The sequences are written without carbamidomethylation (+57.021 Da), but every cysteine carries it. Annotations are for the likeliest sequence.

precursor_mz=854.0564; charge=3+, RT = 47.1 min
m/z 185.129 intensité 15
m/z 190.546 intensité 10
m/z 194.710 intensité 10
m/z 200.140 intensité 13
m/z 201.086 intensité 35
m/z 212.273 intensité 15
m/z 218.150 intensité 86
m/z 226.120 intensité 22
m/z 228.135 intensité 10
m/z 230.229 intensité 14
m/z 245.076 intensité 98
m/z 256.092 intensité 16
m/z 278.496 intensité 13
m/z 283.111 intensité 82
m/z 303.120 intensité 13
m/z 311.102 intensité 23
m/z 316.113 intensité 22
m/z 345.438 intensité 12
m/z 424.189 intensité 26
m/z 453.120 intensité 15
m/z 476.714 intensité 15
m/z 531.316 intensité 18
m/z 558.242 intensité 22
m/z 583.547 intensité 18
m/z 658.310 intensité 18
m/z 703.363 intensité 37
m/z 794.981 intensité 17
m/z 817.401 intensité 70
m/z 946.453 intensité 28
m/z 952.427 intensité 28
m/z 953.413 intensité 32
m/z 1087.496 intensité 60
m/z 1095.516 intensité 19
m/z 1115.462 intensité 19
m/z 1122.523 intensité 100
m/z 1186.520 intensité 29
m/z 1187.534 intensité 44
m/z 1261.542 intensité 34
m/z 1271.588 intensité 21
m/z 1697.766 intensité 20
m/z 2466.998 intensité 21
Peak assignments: 218.150 is y2, 531.316 is y5, 703.363 is y7, 817.401 is y8, 946.453 is y9, 1261.542 is y12, 311.102 is b2, 424.189 is b3, 952.427 is b7, 476.714 is b7^2+, 1115.462 is b8, 558.242 is b8^2+, 1186.520 is b9, 200.140 is y2-H2O, 1122.523 is b9-CH4SO, 283.111 is a2, 185.129 is AI internal, 201.086 is EA internal, 245.076 is DE internal, 316.113 is DEA internal
Likeliest peptide: M(+15.99)YLERENYAIDEAENGDEAIAK
Match confidence: near certain
Calculated monoisotopic mass: 2559.1435 Da
Precursor mass error: +1.5 ppm
Intensity explained: 66%
Bond coverage: 11 of 21
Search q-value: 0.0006
Precursor neutral mass: 2559.147 Da

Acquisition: The peptides come from proteins digested with trypsin.